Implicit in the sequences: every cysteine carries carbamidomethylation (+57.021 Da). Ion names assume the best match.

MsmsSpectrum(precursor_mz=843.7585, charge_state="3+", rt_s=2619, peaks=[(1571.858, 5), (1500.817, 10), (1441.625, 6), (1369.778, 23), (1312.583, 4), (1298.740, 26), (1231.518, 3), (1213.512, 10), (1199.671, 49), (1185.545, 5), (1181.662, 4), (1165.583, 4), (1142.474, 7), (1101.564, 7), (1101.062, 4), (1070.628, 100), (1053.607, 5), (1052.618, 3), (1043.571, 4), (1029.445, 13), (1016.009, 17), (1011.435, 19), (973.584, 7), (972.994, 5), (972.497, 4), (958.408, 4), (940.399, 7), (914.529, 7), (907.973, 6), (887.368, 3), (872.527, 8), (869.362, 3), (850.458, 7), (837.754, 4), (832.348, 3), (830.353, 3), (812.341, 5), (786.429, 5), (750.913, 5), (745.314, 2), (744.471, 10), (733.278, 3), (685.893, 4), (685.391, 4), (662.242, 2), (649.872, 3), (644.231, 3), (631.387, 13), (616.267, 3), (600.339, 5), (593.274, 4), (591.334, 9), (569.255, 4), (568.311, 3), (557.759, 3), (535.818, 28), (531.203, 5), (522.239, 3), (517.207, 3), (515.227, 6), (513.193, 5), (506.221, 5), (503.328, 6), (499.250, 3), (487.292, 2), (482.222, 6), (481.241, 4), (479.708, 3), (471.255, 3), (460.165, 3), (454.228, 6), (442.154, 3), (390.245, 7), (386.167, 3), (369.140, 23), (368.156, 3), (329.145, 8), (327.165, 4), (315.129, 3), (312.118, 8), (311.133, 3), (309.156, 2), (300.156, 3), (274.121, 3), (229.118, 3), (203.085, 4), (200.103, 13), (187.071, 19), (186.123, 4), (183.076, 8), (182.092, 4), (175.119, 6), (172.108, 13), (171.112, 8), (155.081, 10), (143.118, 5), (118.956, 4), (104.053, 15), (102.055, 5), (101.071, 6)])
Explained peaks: {"175.119": "y(1)", "390.245": "y(3)", "503.328": "y(4)", "631.387": "y(5)", "744.471": "y(6)", "872.527": "y(7)", "973.584": "y(8)", "487.292": "y(8)++", "1070.628": "y(9)", "535.818": "y(9)++", "1199.671": "y(10)", "600.339": "y(10)++", "1298.740": "y(11)", "649.872": "y(11)++", "1369.778": "y(12)", "685.391": "y(12)++", "1500.817": "y(13)", "750.913": "y(13)++", "1571.858": "y(14)", "786.429": "y(14)++", "850.458": "y(16)++", "907.973": "y(17)++", "972.497": "y(18)++", "1016.009": "y(19)++", "1101.062": "y(21)++", "1165.583": "y(22)++", "200.103": "b(2)", "329.145": "b(3)", "386.167": "b(4)", "499.250": "b(5)", "830.353": "b(8)", "887.368": "b(9)", "958.408": "b(10)", "1029.445": "b(11)", "1231.518": "b(13)", "1052.618": "y(9)-H2O", "1053.607": "y(9)-NH3", "1181.662": "y(10)-H2O", "591.334": "y(10)-H2O++", "182.092": "b(2)-H2O", "183.076": "b(2)-NH3", "311.133": "b(3)-H2O", "312.118": "b(3)-NH3", "368.156": "b(4)-H2O", "369.140": "b(4)-NH3", "481.241": "b(5)-H2O", "482.222": "b(5)-NH3", "569.255": "b(6)-NH3", "812.341": "b(8)-H2O", "869.362": "b(9)-H2O", "940.399": "b(10)-H2O", "1011.435": "b(11)-H2O", "1142.474": "b(12)-H2O", "1213.512": "b(13)-H2O", "1312.583": "b(14)-H2O", "1441.625": "b(15)-H2O", "101.071": "a(1)", "172.108": "a(2)", "471.255": "a(5)", "837.754": "p-H2O+++", "143.118": "GL-CO internal", "171.112": "GL internal", "187.071": "EG internal", "203.085": "AM internal", "229.118": "VE internal", "274.121": "AAM internal", "300.156": "EGL internal", "309.156": "PTQ-H2O internal", "315.129": "DGAA internal", "327.165": "PTQ internal", "568.311": "PTQIQ internal", "102.055": "immonium E", "104.053": "immonium M", "685.893": "y(12)++ isotope", "972.994": "y(18)++ isotope", "1101.564": "y(21)++ isotope"}
Putative IDs:
1. QAEGLSEDGAAMAVEPTQIQLSKR | almost certain
Modifications: none | Chemical formula: C105H177N31O39S | Calculated mass: 2528.2541 Da | Mass error: -0.2 ppm | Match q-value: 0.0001

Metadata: Organism: Homo sapiens. Recorded for this sample: material: right atrium biopsy; clinical group: mitral valve regurgitation; fraction: 4. The enzyme used for digestion was trypsin. Instrument: Q Exactive; fragmentation: HCD.